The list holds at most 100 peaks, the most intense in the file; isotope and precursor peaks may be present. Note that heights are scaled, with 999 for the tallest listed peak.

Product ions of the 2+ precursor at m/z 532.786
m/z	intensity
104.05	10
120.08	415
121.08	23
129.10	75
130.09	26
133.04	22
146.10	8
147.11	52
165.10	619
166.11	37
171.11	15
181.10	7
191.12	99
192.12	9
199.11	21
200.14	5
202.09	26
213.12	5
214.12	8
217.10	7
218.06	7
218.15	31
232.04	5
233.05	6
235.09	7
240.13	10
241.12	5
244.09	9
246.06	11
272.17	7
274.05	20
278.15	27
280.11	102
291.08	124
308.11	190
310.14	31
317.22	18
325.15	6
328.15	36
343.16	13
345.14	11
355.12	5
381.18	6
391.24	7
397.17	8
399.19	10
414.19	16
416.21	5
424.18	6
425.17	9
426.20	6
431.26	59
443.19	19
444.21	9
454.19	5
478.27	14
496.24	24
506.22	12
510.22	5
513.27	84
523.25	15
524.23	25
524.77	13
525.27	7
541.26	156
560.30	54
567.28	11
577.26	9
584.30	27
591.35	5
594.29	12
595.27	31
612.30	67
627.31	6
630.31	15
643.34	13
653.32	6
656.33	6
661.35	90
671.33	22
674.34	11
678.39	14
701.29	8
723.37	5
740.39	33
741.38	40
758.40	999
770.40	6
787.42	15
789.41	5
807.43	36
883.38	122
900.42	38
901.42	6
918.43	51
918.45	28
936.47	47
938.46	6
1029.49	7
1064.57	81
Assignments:
147.11: y1 +K
278.15: y2 +M
391.24: y3 +L
478.27: y4 +S
591.35: y5 +I
678.39: y6 +S
807.43: y7 +E
936.47: y8 +E
674.34: b6
787.42: b7 +L
129.10: y1-18
130.09: y1-17
789.41: y7-18
240.13: b2-18
241.12: b2-17
656.33: b6-18
1064.57: prec
104.05: Imm-M
Top hit: KEESISLMK (0.90)
Modifications: none; Elemental formula: C45H81N11O16S; Calculated mass: 1063.5583 Da; Share of listed intensity explained: 10%; Cleavages seen: 8 of 8; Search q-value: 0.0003; Residues whose order the peaks leave open: none

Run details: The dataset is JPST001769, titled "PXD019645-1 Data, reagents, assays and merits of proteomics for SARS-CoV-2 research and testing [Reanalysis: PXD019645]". Cleaved with trypsin. Which instrument? Orbitrap Fusion Lumos.